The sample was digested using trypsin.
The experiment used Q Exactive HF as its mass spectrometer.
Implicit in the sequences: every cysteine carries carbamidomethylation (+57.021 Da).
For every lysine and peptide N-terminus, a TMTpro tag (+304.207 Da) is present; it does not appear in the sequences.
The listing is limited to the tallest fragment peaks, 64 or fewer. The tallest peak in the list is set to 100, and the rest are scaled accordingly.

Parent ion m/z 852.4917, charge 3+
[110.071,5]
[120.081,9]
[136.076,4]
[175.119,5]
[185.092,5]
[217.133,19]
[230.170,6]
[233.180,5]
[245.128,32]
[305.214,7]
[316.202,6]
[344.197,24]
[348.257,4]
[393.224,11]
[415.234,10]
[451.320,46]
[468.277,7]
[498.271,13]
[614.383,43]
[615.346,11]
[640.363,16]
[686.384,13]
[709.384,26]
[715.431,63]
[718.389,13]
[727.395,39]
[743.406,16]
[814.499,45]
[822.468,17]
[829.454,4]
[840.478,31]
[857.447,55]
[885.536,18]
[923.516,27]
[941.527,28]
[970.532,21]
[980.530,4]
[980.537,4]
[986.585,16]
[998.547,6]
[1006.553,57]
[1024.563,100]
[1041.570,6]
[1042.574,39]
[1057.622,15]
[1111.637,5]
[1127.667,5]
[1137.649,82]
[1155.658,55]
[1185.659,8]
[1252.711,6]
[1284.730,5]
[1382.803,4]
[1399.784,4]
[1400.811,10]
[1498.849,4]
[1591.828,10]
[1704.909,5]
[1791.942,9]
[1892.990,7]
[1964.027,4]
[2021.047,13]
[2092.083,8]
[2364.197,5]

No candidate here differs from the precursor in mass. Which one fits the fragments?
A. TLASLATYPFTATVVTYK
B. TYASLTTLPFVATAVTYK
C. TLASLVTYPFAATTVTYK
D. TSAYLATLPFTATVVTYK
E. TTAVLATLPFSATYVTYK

B, peptide TYASLTTLPFVATAVTYK.

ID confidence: 99%
Identified fragments:
1024.563 b7-H2O
1137.649 b8-H2O
715.431 y3
1155.658 b8
451.320 y1
814.499 y4
614.383 y2
1042.574 b7
727.395 b4
245.128 int(PF)
840.478 b5
941.527 b6
923.516 b6-H2O
709.384 b4-H2O
344.197 int(PFV)
217.133 int(PF-CO)
885.536 y5
822.468 b5-H2O
640.363 b3
986.585 y6
1057.622 y7
415.234 int(PFVA)
1400.811 y10
120.081 imm. F
305.214 whole tag
1252.711 b9
1127.667 a8
1382.803 y10-H2O
1399.784 b10
136.076 imm. Y
1498.849 b11